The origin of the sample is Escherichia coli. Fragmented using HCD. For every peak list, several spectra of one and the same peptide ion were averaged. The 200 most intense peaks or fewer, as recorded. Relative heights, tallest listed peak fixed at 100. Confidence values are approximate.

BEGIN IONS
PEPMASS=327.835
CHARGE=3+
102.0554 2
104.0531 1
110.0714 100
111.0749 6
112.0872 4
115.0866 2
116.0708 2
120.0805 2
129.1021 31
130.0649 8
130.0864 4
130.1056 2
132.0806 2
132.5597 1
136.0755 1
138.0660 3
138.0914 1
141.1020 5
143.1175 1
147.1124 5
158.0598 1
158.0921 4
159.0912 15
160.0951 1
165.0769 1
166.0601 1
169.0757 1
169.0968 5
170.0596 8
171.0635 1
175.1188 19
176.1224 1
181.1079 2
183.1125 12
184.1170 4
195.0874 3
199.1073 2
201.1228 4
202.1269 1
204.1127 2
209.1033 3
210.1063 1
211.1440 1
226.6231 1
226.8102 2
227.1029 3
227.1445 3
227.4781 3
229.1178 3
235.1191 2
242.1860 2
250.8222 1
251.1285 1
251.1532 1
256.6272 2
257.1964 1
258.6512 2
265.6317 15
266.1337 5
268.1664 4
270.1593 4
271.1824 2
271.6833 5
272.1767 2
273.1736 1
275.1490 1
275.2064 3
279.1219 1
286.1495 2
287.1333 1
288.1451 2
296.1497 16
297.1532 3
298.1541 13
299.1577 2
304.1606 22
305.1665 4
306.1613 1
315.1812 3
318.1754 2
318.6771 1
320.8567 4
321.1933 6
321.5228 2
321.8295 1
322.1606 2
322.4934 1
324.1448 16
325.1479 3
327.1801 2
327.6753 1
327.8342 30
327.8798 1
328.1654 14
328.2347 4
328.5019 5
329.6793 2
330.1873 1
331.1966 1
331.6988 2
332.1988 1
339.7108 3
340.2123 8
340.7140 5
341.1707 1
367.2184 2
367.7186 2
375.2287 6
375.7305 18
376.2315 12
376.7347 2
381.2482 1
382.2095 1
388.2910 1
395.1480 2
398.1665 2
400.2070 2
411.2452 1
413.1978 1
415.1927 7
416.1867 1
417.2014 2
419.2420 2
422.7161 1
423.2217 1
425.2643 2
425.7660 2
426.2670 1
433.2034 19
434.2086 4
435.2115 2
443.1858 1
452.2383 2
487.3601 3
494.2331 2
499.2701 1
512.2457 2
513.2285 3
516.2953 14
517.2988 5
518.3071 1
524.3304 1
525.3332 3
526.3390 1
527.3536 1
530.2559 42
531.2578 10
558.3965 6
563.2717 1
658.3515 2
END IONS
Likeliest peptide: HWKPEER
Estimated confidence: 99%
Modified residues: none; Elemental formula: C44H64N14O12; Calculated monoisotopic mass: 980.4828 Da; From protein: Putative oxidoreductase YgfK (ygfK, Q46811); Protein's organism: Escherichia coli
Explained peaks: 102.0554: immonium E; 110.0714: immonium H; 111.0749: immonium H M+1; 112.0872: immonium R-NH3; 158.0921: y1-NH3; 159.0912: immonium W; 160.0951: immonium W M+1; 175.1188: y1; 176.1224: y1 M+1; 199.1073: PE-CO internal; 226.6231: b3++; 227.1029: PE internal; 256.6272: y4-H2O++; 265.6317: y4++; 266.1337: y4++ M+1; 275.1490: b4++; 286.1495: y2-H2O; 287.1333: y2-NH3; 296.1497: a2; 297.1532: a2 M+1; 304.1606: y2; 305.1665: y2 M+1; 315.1812: WK internal; 321.8295: precursor-H2O+++; 322.1606: precursor-NH3+++; 322.4934: precursor-NH3+++ M+1; 324.1448: b2; 325.1479: b2 M+1; 327.8342: precursor+++; 328.1654: precursor+++ M+1; 328.5019: precursor+++ M+2; 329.6793: y5++; 415.1927: y3-H2O; 422.7161: y6++; 423.2217: y6++ M+1; 433.2034: y3; 434.2086: y3 M+1; 435.2115: y3 M+2; 452.2383: b3; 512.2457: y4-H2O; 513.2285: y4-NH3; 530.2559: y4; 531.2578: y4 M+1; 658.3515: y5